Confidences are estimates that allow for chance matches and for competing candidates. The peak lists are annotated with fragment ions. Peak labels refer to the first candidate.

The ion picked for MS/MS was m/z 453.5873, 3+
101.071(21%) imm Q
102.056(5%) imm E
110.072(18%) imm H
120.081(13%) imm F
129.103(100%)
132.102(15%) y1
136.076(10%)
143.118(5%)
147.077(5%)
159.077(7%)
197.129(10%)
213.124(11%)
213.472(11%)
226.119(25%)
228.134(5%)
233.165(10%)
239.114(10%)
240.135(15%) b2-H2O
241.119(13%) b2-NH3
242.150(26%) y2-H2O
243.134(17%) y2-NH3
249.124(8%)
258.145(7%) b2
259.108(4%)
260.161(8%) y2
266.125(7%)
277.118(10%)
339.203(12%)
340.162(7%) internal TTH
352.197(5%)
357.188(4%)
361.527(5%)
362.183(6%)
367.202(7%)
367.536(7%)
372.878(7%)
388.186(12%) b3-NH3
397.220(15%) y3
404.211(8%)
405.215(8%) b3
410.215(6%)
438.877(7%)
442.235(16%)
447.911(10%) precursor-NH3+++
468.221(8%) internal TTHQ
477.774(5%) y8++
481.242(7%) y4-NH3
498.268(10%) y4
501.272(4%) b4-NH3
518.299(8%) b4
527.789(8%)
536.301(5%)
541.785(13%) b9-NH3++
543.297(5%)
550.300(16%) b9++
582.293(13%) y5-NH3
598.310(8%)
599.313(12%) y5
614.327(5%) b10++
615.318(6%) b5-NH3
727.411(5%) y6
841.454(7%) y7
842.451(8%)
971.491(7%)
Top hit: KEFLNKTTHQL
Est. probability: 0.99
PTMs: none; Formula: C61H99N17O18; Calculated mass: 1357.7354 Da; Bonds covered: 9 of 10; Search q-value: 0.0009; Source protein: Trafficking protein particle complex subunit 11 (TRAPPC11, Q7Z392); Residues whose order the peaks leave open: K1-E2

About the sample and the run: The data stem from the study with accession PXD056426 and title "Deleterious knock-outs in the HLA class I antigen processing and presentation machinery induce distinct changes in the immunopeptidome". Source organism: Homo sapiens. Sample details: strain: HAP1; material: cultured cells; extract: HLA class I immunopeptides (W6/32 immunoprecipitation). No enzymatic digestion preceded the measurement of these peptides. Instrument: Q Exactive HF, HCD.